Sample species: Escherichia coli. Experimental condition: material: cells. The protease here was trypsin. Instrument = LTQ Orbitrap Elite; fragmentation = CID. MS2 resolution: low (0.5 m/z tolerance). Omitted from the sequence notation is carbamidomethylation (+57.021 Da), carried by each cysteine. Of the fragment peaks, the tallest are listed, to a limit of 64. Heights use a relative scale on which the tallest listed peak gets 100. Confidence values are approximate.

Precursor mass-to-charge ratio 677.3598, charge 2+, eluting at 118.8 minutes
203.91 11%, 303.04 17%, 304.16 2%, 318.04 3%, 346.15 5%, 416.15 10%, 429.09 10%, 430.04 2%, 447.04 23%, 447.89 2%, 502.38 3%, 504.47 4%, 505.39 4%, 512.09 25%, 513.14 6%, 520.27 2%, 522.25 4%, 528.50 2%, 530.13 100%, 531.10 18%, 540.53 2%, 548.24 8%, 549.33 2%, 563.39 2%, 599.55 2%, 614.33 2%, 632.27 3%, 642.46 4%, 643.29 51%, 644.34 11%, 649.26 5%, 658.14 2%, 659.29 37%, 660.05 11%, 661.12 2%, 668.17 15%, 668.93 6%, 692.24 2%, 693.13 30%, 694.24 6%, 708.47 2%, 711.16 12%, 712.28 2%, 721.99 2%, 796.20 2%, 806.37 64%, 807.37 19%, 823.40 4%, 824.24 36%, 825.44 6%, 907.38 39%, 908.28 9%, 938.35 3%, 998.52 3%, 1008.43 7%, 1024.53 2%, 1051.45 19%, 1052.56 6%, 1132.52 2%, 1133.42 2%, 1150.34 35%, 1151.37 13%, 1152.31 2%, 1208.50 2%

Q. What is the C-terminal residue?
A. Lysine (K).

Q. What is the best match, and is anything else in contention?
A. [Gln->pyro-Glu]-QYATTYINIVGK (almost certain, 99%)

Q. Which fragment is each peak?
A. [(203.91, "y2"), (303.04, "y3"), (318.04, "a3"), (346.15, "b3"), (416.15, "y4"), (429.09, "b4-H2O"), (447.04, "b4"), (447.89, "b4 iso1"), (512.09, "y5-H2O"), (530.13, "y5 or b5-H2O"), (548.24, "b5"), (549.33, "b5 iso1"), (643.29, "y6"), (644.34, "y6 iso1"), (668.17, "p-H2O++"), (693.13, "b6-H2O"), (711.16, "b6"), (712.28, "b6 iso1"), (796.20, "a7"), (806.37, "y7"), (807.37, "y7 iso1"), (824.24, "b7"), (907.38, "y8"), (908.28, "y8 iso1"), (938.35, "b8"), (1008.43, "y9"), (1051.45, "b9"), (1052.56, "b9 iso1"), (1150.34, "b10"), (1151.37, "b10 iso1")]